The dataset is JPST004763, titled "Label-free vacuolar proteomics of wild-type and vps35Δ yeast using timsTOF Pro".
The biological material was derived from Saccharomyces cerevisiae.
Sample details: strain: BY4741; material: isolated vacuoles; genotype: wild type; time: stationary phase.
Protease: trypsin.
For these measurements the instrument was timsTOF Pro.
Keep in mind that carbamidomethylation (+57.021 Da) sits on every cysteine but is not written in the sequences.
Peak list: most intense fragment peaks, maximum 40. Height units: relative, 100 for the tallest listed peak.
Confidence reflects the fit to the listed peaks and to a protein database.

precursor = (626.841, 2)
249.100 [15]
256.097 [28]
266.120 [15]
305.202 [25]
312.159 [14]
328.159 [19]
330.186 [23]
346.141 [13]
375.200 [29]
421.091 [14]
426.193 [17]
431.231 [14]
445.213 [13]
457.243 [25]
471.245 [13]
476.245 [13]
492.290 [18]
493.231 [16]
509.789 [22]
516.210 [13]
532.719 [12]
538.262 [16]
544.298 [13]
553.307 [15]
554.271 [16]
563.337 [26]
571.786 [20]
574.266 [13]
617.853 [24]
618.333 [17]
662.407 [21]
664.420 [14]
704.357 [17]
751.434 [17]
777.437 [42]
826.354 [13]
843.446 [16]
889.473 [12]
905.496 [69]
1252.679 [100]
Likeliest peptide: FSLQDVITTTK
Est. probability: 0.99
Formula: C56H93N13O19; Monoisotopic mass: 1251.6711 Da; Backbone bonds with an ion: 6 of 10; Species: Saccharomyces cerevisiae; Order taken from the database: I7-K11
Fragment matches:
249.100 [15] unassigned
256.097 [28] unassigned
266.120 [15] unassigned
305.202 [25] unassigned
312.159 [14] unassigned
328.159 [19] unassigned
330.186 [23] b3-H2O+
346.141 [13] unassigned
375.200 [29] unassigned
421.091 [14] unassigned
426.193 [17] unassigned
431.231 [14] unassigned
445.213 [13] unassigned
457.243 [25] unassigned
471.245 [13] unassigned
476.245 [13] b4+
492.290 [18] unassigned
493.231 [16] unassigned
509.789 [22] y9++
516.210 [13] unassigned
532.719 [12] unassigned
538.262 [16] unassigned
544.298 [13] y10-H2O++
553.307 [15] y10++
554.271 [16] unassigned
563.337 [26] y5+
571.786 [20] unassigned
574.266 [13] unassigned
617.853 [24] unassigned
618.333 [17] prec-NH3++
662.407 [21] y6+
664.420 [14] unassigned
704.357 [17] unassigned
751.434 [17] unassigned
777.437 [42] y7+
826.354 [13] unassigned
843.446 [16] unassigned
889.473 [12] unassigned
905.496 [69] y8+
1252.679 [100] prec+